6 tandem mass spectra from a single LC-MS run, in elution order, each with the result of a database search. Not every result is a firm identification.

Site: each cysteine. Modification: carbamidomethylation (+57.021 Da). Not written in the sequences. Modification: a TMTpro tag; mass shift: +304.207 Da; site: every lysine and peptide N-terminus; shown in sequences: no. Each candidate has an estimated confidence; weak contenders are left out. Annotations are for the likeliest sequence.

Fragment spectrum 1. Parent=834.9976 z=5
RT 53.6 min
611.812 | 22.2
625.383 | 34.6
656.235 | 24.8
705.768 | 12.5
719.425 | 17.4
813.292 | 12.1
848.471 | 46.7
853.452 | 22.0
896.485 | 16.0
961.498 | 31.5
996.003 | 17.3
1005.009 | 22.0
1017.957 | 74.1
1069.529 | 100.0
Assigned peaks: [(625.383, "y(3) +SSK"), (896.485, "y(6) +GDV"), (719.425, "b(4)"), (848.471, "b(5) +E"), (853.452, "b(13)++"), (961.498, "b(15)++ +SE"), (1005.009, "b(16)++ +S"), (1069.529, "b(17)++ +E"), (996.003, "b(16)-H2O++"), (813.292, "internal-PY[+79.9663]TFSH")]
First choice: LATEEPPPRSPPESESEPY[+79.9663]TFSHPNNGDVSSK [75%]; or LATEEPPPRSPPESESEPYTFS[+79.9663]HPNNGDVSSK [5%]
The site of the modification is ambiguous.
Precursor neutral mass: 4169.952 Da

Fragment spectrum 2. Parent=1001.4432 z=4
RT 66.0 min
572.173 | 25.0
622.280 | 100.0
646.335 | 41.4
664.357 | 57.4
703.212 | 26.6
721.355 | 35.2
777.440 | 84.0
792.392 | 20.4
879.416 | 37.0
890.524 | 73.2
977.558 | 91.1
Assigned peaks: [(622.280, "y(6)"), (721.355, "y(7) +V"), (792.392, "y(8) +A"), (879.416, "y(9) +S"), (664.357, "b(4)"), (777.440, "b(5) +L"), (890.524, "b(6) +L"), (977.558, "b(7) +S"), (572.173, "internal-PSSGY[+79.9663]"), (703.212, "internal-PSSGY[+79.9663]M")]
First choice: GSQSLLSPSSGY[+79.9663]MPMNQGNLGESCQESAVSGSSER [50%]
Precursor neutral mass: 4001.744 Da

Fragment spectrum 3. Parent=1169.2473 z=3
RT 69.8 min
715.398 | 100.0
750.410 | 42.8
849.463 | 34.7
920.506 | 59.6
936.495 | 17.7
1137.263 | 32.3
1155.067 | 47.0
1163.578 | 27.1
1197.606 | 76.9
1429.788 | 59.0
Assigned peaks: [(1429.788, "y(10)"), (715.398, "y(10)++"), (920.506, "y(14)++"), (1155.067, "y(17)++ +PY[+79.9663]E"), (849.463, "b(5)"), (936.495, "b(6) +S"), (1197.606, "b(8) +FN"), (1163.578, "precursor-NH3+++")]
First choice: QESTVSFNPY[+79.9663]EPELAPWAADKGPQR [90%]
Chemical formula: C142[13C]14H236N35[15N]4O50P; Precursor neutral mass: 3504.720 Da

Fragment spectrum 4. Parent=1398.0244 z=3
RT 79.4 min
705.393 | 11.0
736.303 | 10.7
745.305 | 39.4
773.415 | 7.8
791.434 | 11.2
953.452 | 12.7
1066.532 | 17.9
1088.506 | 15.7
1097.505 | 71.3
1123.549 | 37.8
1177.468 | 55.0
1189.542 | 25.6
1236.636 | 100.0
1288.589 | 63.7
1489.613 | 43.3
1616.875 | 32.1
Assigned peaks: [(1177.468, "y(10)"), (1489.613, "y(14)"), (745.305, "y(14)++"), (1097.505, "y(22)++"), (1189.542, "y(24)++ +PS"), (1288.589, "y(26)++ +PT"), (953.452, "b(7)"), (1066.532, "b(8) +I"), (1123.549, "b(9) +G"), (1236.636, "b(10) +I"), (1616.875, "b(14)"), (736.303, "y(14)-H2O++"), (1088.506, "y(22)-H2O++")]
First choice: ENSGSSSIGIPIAVPTPSPPTIGPAAPGSAPGSQY[+79.9663]GTMTR [55%]
Precursor neutral mass: 4191.051 Da

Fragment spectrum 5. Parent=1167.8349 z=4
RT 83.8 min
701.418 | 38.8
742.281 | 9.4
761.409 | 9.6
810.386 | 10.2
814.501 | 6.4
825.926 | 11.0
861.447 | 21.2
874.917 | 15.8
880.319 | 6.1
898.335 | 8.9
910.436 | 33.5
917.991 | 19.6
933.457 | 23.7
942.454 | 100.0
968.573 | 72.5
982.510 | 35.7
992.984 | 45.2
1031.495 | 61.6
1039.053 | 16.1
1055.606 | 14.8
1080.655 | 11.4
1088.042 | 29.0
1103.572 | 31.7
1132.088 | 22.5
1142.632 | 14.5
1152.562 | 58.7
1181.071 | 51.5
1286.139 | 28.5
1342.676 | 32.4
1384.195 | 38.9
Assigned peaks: [(701.418, "y(3) +YSK"), (814.501, "y(4) +L"), (968.573, "y(6) +PG"), (1055.606, "y(7) +S"), (1142.632, "y(8) +S"), (942.454, "y(15)++"), (992.984, "y(16)++ +T"), (1080.655, "b(4)"), (810.386, "b(8)++"), (874.917, "b(9)++ +E"), (910.436, "b(10)++ +A"), (1031.495, "b(12)++ +LE"), (1088.042, "b(13)++ +L"), (1152.562, "b(14)++ +E"), (1181.071, "b(15)++ +G"), (1286.139, "b(17)++ +PL"), (1342.676, "b(18)++ +I"), (933.457, "y(15)-H2O++"), (761.409, "b(8)-H3PO4++"), (825.926, "b(9)-H3PO4++"), (861.447, "b(10)-H3PO4++"), (917.991, "b(11)-H3PO4++"), (982.510, "b(12)-H3PO4++"), (1039.053, "b(13)-H3PO4++"), (1103.572, "b(14)-H3PO4++"), (1132.088, "b(15)-H3PO4++"), (1384.195, "b(19)-H2O++")]
First choice: KLDDQS[+79.9663]EDEALELEGPLITPGSGSIY[+79.9663]SSPGLYSK [98%]
Chemical formula: C181[13C]21H324N40[15N]6O74P2; Precursor neutral mass: 4667.310 Da

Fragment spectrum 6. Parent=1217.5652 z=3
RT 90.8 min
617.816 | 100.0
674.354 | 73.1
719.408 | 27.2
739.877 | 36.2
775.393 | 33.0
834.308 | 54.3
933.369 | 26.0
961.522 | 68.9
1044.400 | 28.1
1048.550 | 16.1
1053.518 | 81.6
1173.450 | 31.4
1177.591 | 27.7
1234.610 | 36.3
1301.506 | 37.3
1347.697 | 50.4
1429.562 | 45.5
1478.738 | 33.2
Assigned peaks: [(834.308, "y(6)"), (933.369, "y(7) +V"), (961.522, "b(6)"), (1048.550, "b(7) +S"), (1177.591, "b(8) +E"), (1234.610, "b(9) +G"), (1347.697, "b(10) +L"), (1478.738, "b(11) +M"), (1044.400, "y(8)-H2O"), (1173.450, "y(9)-NH3"), (1301.506, "y(10)-NH3"), (1429.562, "y(11)-NH3")]
First choice: VAEDLESEGLMAEEVQAVQQQEVY[+79.9663]GMMPR [90%]
Chemical formula: C145[13C]7H246N37[15N]2O56PS3; Precursor neutral mass: 3649.674 Da

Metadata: Taxon: Homo sapiens. Phosphoproteomics study of how lung adenocarcinoma cells with ROS1 fusions adapt their signalling shortly after ALK/ROS1 kinase inhibition, focusing on Mig6 and EGFR feedback. Patient-derived ROS1 fusion cells (Cuto28) were treated with DMSO, afatinib, crizotinib or entrectinib, alone or combined with afatinib, in triplicate. The samples were TMT-multiplexed with a pooled boosting channel and profiled for tyrosine and global phosphorylation. The sample: strain: Cuto28 (ROS1 fusion lung adenocarcinoma cell line); material: cells. The sample was digested using trypsin. Which instrument? Q Exactive.